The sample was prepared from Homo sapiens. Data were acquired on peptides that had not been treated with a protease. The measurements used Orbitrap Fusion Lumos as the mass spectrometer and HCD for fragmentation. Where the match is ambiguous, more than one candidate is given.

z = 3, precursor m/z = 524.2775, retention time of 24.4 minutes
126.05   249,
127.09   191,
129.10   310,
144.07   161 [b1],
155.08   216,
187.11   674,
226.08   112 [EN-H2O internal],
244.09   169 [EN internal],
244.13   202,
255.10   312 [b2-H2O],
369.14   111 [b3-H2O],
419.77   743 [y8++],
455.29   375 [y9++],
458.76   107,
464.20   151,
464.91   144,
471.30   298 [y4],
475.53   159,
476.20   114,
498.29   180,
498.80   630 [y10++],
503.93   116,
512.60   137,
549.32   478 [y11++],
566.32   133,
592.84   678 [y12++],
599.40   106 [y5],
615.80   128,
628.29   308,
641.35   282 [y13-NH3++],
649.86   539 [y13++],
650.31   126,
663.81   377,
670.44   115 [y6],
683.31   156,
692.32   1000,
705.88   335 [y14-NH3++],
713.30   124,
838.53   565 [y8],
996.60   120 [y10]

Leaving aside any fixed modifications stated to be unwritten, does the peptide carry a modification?
Yes. Modification entry: acetylation on the N-terminus.

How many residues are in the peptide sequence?
Length: 15 residues.

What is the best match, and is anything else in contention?
1) [Acetyl]-TENSTSAPAAKPKRA [near certain, 99%]

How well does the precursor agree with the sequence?
Taking 524.2776 as the calculated m/z, the error equals -0.3 ppm.

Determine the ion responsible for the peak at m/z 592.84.
The m/z 592.84 peak is y12++, meaning the last 12 residues (STSAPAAKPKRA), charge 2+.